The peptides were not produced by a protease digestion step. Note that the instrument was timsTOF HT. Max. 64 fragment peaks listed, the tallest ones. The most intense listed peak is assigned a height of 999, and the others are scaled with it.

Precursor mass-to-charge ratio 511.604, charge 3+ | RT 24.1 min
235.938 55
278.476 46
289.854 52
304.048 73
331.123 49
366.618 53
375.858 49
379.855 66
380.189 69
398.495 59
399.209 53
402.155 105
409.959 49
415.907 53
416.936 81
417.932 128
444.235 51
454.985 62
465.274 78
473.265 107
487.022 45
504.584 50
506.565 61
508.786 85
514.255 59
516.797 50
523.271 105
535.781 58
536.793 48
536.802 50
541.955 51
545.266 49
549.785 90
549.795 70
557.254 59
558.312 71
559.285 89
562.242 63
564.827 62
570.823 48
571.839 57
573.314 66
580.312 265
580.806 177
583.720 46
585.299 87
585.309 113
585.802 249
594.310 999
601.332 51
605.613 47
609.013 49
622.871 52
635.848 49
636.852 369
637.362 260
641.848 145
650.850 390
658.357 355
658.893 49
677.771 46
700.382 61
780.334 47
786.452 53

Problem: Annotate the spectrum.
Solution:
y14^3 473.27
b5 545.27
b6 +L 658.36
b7 +K 786.45
b10^2 +SGD 523.27
b12^2 +AA 594.31
b13^2 +I 650.85
b14^2 +V 700.38
b4-H2O 380.19
b11-H2O^2 549.79
b13-H2O^2 641.85
internal-SGDA 331.12

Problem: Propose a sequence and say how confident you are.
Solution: DGPKFLKSGDAAIVD
Estimated confidence: 99%
Lower-ranked matches: none